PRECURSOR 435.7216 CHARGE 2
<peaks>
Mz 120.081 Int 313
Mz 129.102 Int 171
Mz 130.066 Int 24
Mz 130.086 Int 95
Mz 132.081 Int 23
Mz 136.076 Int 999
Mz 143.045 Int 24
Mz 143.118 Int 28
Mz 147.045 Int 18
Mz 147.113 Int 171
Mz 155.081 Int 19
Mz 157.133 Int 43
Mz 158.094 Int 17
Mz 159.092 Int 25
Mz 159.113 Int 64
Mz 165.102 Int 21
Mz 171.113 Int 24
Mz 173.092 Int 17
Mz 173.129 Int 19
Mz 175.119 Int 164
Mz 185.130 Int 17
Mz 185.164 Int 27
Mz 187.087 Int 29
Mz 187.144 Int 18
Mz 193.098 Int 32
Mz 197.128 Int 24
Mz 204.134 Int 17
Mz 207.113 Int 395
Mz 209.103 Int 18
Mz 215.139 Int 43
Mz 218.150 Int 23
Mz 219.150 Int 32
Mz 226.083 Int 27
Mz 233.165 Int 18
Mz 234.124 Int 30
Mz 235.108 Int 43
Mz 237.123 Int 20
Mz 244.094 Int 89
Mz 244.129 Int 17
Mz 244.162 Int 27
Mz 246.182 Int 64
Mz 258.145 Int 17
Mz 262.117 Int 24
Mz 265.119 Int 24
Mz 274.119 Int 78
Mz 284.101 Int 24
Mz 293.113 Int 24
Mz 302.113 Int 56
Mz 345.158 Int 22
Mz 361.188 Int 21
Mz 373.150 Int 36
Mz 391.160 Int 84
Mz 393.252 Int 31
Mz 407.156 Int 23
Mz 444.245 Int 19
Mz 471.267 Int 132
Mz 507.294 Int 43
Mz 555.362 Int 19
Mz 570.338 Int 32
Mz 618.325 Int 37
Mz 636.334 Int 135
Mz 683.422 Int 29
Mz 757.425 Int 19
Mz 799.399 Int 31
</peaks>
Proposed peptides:
1. AYENFVK: firm
Mods: none
Calculated monoisotopic mass: 869.4283 Da
Intensity explained: 69%
Backbone bonds with an ion: 6 of 6
From protein: Neprilysin (MME, A0A8V0XAX6)
Protein positions: 713-719
Explained peaks:
imm(F) 120.081
y1-18 129.102
y1-17 130.086
imm(Y) 136.076
y1 147.113
a2 207.113
int. EN-18 226.083
int. NF-28 234.124
b2 235.108
int. EN 244.094
y2 246.182
int. NF 262.117
int. YE-28 265.119
int. YE 293.113
int. NFV 361.188
int. ENF-18 373.150
int. ENF 391.160
y3 393.252
int. YEN 407.156
y4 507.294
y5-18 618.325
y5 636.334
y6 799.399

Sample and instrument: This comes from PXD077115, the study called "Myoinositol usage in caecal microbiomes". This sample is of Gallus gallus origin. Recorded for this sample: material: enrichment culture cell pellet from caecal digesta; treatment: 13C-labelled myo-inositol, 1 mM; dose: 1 mM; time: 8 hour incubation; medium: anaerobic minimal medium, 39 °C. Digested with trypsin. The fragmentation method was HCD, and the measurements were made on Q Exactive HF.